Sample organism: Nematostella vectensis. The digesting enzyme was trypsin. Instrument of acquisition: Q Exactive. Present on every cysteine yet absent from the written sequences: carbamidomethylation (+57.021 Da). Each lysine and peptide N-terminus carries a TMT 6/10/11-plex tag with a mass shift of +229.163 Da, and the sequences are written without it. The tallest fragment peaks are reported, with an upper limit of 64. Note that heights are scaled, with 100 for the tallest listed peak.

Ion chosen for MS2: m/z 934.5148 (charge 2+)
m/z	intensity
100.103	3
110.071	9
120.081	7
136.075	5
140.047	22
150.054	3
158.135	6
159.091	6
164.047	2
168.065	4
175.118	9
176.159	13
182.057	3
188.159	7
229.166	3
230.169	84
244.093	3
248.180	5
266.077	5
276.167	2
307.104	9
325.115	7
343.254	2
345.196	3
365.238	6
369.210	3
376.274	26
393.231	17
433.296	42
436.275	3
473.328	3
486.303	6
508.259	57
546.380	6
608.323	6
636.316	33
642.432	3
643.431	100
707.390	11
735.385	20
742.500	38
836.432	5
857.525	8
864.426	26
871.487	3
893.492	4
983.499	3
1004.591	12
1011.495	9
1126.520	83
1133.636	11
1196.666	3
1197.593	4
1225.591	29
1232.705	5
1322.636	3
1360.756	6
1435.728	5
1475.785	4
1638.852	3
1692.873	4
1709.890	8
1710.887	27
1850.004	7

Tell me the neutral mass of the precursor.
A neutral mass of 1867.015 Da follows from (m/z − 1.00728) × 2.

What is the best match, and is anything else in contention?
YDQVEFDVPIGK (prob. 99%)

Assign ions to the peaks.
y1 (376.274), y2 (433.296), y3 (546.380), y4 (643.431), y5 (742.500), y6 (857.525), y7 (1004.591), y8 (1133.636), y9 (1232.705), y10 (1360.756), y11 (1475.785), b1 (393.231), b2 (508.259), b3 (636.316), b4 (735.385), b5 (864.426), b6 (1011.495), b7 (1126.520), b8 (1225.591), b9 (1322.636), b10 (1435.728), a1 (365.238), a3 (608.323), a4 (707.390), a5 (836.432), a6 (983.499), a8 (1197.593), DQ internal (244.093), immonium F (120.081), immonium Y (136.075), tag ion (230.169)

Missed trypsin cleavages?
Zero missed sites.

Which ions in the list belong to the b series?
b1, b2, b3, b4, b5, b6, b7, b8, b9 and b10.